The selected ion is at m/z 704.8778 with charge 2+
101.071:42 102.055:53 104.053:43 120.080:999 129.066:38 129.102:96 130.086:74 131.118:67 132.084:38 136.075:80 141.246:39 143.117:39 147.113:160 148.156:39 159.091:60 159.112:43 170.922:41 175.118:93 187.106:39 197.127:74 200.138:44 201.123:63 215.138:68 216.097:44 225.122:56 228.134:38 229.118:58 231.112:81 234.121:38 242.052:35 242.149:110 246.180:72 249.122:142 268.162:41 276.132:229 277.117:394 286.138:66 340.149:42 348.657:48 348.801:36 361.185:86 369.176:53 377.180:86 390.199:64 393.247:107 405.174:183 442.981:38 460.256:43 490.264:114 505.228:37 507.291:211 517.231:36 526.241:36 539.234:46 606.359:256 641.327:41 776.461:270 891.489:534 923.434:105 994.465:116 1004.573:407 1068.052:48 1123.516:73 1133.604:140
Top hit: GAFELDAVVNFVK
Confidence: 0.99
Mods: none
Formula: C66H101N15O19
Calculated monoisotopic mass: 1407.7398 Da
Mass error: +0.9 ppm
Intensity explained: 72%
Bond coverage: 10 of 12
Order not fixed by the main ion series: G1-A2, A7-V8
Annotated peaks: 147.113 -> y1 +K | 246.180 -> y2 +V | 393.247 -> y3 +F | 507.291 -> y4 +N | 606.359 -> y5 +V | 776.461 -> y7 +AV | 891.489 -> y8 +D | 1004.573 -> y9 +L | 1133.604 -> y10 +E | 129.066 -> b2 +GA | 276.132 -> b3 +F | 405.174 -> b4 +E | 129.102 -> y1-H2O | 130.086 -> y1-NH3 | 490.264 -> y4-NH3 | 101.071 -> a2 | 377.180 -> a4 | 201.123 -> internal LD-CO | 229.118 -> internal LD | 249.122 -> internal FE-CO | 277.117 -> internal FE | 286.138 -> internal DAV | 361.185 -> internal VNF | 390.199 -> internal FEL | 460.256 -> internal VVNF | 505.228 -> internal FELD | 102.055 -> imm(E) | 120.080 -> imm(F)

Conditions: The origin of the sample is Marchantia polymorpha. Sample details: run type: fraction series; material: thallus with rhizoids; pooled conditions: Tak-1, Tak-2, Mpfer-1, Mpmri-1; extract: strong cation exchange fractionation; fraction: SCX fraction 7. Peptides were generated by digestion with trypsin. The peptide ions were fragmented by HCD; the mass spectrometer was Q Exactive Plus.